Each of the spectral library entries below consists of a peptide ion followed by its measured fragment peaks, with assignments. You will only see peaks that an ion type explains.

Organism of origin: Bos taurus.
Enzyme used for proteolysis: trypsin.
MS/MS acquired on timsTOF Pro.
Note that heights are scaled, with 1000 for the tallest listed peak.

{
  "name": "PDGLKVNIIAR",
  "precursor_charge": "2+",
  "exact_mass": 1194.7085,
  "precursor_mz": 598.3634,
  "mz": [270.109, 383.192, 407.271, 407.775, 472.329, 492.322, 511.290, 541.318, 549.836, 569.342, 586.367, 589.356, 610.355, 685.437, 813.534, 926.629, 983.647, 1098.656],
  "abundance": [233, 291, 102, 103, 48, 1000, 81, 61, 367, 68, 371, 851, 52, 778, 537, 48, 71, 51],
  "ion": ["b3", "b4", "y7++", "y7++ isotope", "y4", "y9++", "b5", "y10-NH3++", "y10++", "y5-NH3", "y5", "prec-H2O++", "b6", "y6", "y7", "y8", "y9", "y10"]
}
Confidence: near certain

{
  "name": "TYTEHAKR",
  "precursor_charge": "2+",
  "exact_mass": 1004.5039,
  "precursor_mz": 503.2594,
  "mz": [237.125, 303.215, 311.678, 348.155, 362.198, 366.167, 368.155, 371.204, 374.251, 452.737, 477.198, 494.255, 511.310, 640.354, 723.387, 724.374, 741.397, 831.408, 904.464],
  "abundance": [181, 58, 40, 57, 102, 42, 32, 353, 99, 443, 43, 490, 393, 376, 65, 71, 1000, 33, 128],
  "ion": ["a2", "y2", "y5-H2O++", "b3-H2O", "y6-H2O++", "b3", "internal-TEH", "y6++", "y3", "y7++", "b4-H2O", "prec-H2O++", "y4", "y5", "y6-H2O", "y6-NH3", "y6", "b7", "y7"]
}
Confidence: near certain